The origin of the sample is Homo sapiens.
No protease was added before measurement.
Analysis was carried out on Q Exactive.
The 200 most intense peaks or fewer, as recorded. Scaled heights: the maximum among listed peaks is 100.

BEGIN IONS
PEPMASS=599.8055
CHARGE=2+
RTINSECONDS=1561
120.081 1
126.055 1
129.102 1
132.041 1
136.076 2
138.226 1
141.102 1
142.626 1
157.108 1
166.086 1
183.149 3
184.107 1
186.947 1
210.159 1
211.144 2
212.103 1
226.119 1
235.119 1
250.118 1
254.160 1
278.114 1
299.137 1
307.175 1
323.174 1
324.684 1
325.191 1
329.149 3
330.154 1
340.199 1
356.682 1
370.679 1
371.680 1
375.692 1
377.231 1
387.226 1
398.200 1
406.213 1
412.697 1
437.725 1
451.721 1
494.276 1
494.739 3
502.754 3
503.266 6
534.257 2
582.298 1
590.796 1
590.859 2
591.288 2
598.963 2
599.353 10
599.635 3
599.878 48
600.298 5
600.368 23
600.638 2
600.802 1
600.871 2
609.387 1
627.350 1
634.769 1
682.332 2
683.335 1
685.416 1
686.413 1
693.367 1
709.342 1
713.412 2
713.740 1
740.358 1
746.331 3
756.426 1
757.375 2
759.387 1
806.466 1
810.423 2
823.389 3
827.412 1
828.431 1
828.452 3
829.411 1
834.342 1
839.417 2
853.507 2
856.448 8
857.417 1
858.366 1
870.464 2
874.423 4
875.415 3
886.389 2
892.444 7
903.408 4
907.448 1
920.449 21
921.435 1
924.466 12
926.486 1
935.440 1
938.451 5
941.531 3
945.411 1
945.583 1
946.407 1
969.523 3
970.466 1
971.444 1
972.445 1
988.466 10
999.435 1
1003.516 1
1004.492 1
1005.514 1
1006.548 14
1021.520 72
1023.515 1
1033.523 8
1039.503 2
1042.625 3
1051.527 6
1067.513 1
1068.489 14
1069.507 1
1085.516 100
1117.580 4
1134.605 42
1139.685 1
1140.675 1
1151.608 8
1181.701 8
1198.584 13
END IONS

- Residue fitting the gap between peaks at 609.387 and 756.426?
  Peak-to-peak difference 147.039; matches methionine (M) with oxidation, residue mass 147.035.

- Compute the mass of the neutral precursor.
  The value is 1197.596 Da, the product of (m/z − 1.00728) and 2.

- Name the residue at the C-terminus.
  Phenylalanine, symbol F.

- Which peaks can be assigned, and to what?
  120.081 -> F immonium; 136.076 -> Y immonium; 166.086 -> y1; 183.149 -> a2; 211.144 -> b2; 307.175 -> b3-H2O; 325.191 -> b3; 329.149 -> y2; 330.154 -> y2 13C; 340.199 -> int(PNK); 494.739 -> y7^2; 590.796 -> prec-H2O^2; 591.288 -> prec-NH3^2; 609.387 -> b5; 682.332 -> y5-CH4SO; 683.335 -> y5-CH4SO 13C; 746.331 -> y5; 756.426 -> b6; 757.375 -> int(PNKRM(ox)N); 806.466 -> b7-CH4SO; 810.423 -> y6-CH4SO; 870.464 -> b7; 874.423 -> y6; 924.466 -> y7-CH4SO; 969.523 -> b8-CH4SO; 971.444 -> y7-NH3; 972.445 -> y7-NH3 13C; 988.466 -> y7; 1021.520 -> y8-CH4SO; 1033.523 -> b8; 1068.489 -> y8-NH3; 1085.516 -> y8

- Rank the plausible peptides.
  IPNKRM(ox)NYF (99%)

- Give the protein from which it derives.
  Centromere protein N (CENPN, Q96H22), residues 326 to 334.

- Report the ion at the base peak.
  The ion observed at m/z 1085.516 is y8. It represents the last 8 residues (PNKRMNYF), charge 1+.

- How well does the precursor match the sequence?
  The error is 0.0 ppm, given a calculated m/z of 599.8055.

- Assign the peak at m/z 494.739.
  m/z 494.739 is y7^2: the last 7 residues (NKRMNYF), charge 2+.